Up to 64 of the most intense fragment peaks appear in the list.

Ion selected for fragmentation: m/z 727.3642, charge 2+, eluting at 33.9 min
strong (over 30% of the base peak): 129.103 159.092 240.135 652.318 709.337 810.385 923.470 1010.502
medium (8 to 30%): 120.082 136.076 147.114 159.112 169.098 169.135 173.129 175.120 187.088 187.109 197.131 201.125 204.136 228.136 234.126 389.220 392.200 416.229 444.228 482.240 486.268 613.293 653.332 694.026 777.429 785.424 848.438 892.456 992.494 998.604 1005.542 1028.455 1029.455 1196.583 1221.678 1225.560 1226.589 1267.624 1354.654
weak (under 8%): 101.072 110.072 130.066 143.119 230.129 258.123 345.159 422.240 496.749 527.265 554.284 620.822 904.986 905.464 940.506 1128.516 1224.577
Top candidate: VSAWSLTGPYGMGK
Match probability: 99%
Modifications: none; Calculated monoisotopic mass: 1452.7071 Da; Backbone bonds with an ion: 11 of 13; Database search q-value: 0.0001; From protein: ATP-binding protein (SAMN02745219_01082, A0A1M6E0A6); Residues: 54-67; Observed mass: 1452.714 Da
Assignments: y_1 at 147.114, y_2 at 204.136, y_4 at 392.200, y_6 at 652.318, y_7 at 709.337, y_8 at 810.385, y_9 at 923.470, y_10 at 1010.502, y_11 at 1196.583, y_12 at 1267.624, y_13 at 1354.654, b_2 at 187.109, b_4 at 444.228, y_1-H2O at 129.103, y_9-H2O at 905.464, y_10-H2O at 992.494, y_10-H2O²⁺ at 496.749, b_2-H2O at 169.098, b_3-H2O at 240.135, a_2 at 159.112, a_4 at 416.229, SL-CO internal at 173.129, SL internal at 201.125, AW-CO internal at 230.129, AW internal at 258.123, SAW internal at 345.159, imm(Y) at 136.076, imm(W) at 159.092

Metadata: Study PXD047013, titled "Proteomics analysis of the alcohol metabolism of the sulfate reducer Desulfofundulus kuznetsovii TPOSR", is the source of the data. The sample under study is from Desulfofundulus sp. TPOSR. Experimental condition: strain: TPOSR (DSM 110707); genome: GCF_011393055.1; material: cells; treatment: lactate (20 mM) as electron donor; time: mid-exponential phase. Digestion enzyme: trypsin. Fragmentation: HCD; instrument: Orbitrap Exploris 480.